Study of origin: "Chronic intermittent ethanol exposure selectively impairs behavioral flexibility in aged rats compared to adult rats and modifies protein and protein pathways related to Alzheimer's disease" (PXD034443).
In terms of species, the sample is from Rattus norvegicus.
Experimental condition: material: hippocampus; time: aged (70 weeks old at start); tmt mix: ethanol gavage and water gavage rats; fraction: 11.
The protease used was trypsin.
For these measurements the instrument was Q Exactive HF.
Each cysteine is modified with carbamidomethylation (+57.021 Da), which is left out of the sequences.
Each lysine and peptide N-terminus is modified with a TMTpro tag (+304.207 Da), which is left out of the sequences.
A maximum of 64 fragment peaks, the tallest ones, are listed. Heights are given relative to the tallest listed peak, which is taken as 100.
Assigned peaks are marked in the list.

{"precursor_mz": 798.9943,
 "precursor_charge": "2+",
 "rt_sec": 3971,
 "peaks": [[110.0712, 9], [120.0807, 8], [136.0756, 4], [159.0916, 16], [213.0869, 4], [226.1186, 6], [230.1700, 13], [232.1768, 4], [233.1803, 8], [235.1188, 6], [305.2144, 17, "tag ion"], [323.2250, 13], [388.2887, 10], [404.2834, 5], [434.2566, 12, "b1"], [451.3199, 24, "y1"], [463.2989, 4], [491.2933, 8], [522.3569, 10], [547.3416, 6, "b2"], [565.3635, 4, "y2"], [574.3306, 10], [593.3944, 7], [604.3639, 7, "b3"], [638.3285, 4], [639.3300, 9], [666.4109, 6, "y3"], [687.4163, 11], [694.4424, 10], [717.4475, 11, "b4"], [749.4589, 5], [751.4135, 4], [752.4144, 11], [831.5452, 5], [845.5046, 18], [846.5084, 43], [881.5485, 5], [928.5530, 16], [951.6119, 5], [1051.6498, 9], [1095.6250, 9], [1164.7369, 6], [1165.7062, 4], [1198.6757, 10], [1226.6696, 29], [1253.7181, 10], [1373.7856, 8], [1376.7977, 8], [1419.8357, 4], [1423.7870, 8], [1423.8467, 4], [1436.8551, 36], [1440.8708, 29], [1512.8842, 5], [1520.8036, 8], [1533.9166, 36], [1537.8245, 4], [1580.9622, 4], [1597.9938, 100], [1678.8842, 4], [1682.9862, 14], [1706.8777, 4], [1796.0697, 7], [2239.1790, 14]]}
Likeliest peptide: EIGILTTNK
Conf.: highly likely
Other candidates: none in contention
Modifications: only the fixed ones | Chemical formula: C59[13C]14H127N13[15N]4O21 | Monoisotopic mass: 1595.9744 Da | Error: -0.2 ppm | Cleavages seen: 7 of 8 | Measured neutral mass: 1595.974 Da